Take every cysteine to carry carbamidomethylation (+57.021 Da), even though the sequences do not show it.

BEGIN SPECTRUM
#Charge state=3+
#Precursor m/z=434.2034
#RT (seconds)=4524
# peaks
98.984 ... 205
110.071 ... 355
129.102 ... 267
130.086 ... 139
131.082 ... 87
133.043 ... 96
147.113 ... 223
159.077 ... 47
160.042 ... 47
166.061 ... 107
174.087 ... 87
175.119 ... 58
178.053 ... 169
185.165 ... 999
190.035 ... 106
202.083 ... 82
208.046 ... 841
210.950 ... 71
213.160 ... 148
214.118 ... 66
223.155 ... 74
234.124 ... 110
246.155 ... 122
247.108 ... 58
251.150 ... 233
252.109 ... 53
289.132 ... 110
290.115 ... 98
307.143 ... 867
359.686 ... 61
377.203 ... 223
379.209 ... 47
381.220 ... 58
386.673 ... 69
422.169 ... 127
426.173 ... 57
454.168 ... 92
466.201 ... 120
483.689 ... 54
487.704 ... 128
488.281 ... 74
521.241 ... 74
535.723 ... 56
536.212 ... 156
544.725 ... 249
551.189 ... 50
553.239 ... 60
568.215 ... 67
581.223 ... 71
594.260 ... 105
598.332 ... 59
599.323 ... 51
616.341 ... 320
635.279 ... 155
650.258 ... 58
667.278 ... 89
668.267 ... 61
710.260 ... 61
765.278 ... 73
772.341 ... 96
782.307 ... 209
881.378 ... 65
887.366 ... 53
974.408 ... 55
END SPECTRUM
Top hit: LVNSDHNVDCK
Reliability: high, 99%
Not ruled out: none in contention
Modifications: only the fixed ones; Molecular formula: C52H85N17O20S; Share of listed intensity explained: 55%; Cleavages seen: 10 of 10; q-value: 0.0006
Interpreted peaks:
ion	m/z
a2	185.165
y2	307.143
Imm-H	110.071
y1-H2O	129.102
y9++	544.725
y1	147.113
y9-NH3++	536.212
y5	635.279
b2	213.160
y1-NH3	130.086
y8++	487.704
y3	422.169
internal DHNV	466.201
y2-H2O	289.132
y10++	594.260
y2-NH3	290.115
y6	772.341
Imm-C(cam)	133.043
internal NSDH	454.168
internal NS-CO	174.087
internal NS	202.083
y4	521.241
y6++	386.673
internal VN	214.118
y9-H2O++	535.723
y8	974.408
y7	887.366
internal HN	252.109

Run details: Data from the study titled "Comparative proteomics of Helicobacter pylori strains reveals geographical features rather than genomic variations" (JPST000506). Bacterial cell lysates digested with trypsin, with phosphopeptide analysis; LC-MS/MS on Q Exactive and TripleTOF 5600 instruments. Recorded for this sample: organism: Helicobacter pylori. Cleaved with trypsin.